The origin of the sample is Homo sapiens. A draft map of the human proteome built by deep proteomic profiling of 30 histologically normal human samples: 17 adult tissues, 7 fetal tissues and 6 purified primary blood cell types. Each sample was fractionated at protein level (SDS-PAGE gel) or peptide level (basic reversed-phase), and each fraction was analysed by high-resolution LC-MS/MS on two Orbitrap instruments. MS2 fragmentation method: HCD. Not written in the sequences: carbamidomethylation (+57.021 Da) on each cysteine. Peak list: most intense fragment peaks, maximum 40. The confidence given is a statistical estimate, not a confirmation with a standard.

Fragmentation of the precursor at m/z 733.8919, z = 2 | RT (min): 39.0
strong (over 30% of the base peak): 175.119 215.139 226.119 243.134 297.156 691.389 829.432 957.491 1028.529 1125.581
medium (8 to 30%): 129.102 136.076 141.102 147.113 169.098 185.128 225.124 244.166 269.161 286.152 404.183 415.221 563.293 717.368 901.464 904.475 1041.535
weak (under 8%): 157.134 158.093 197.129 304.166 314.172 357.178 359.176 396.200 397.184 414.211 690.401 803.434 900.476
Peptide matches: {"ELVPAGAPTQAAWR": "confident"}
Mass error: +1.0 ppm; Share of listed intensity explained: 69%; Backbone bonds with an ion: 7 of 13; Protein: Phosphatidylinositol-3,5-bisphosphate 3-phosphatase MTMR14 (MTMR14, Q8NCE2); Position in protein: 466-479; Residues whose order the peaks leave open: E1-L2, P8-W13
Peak labels:
- 141.102: internal-PA-CO
- 158.093: y1-NH3
- 169.098: internal-PA
- 175.119: y1
- 197.129: internal-VP
- 215.139: a2
- 225.124: b2-H2O
- 226.119: internal-PAG
- 243.134: b2
- 297.156: internal-PAGA
- 415.221: y7++
- 563.293: y11++
- 829.432: y7
- 900.476: y8
- 957.491: y9
- 1028.529: y10
- 1125.581: y11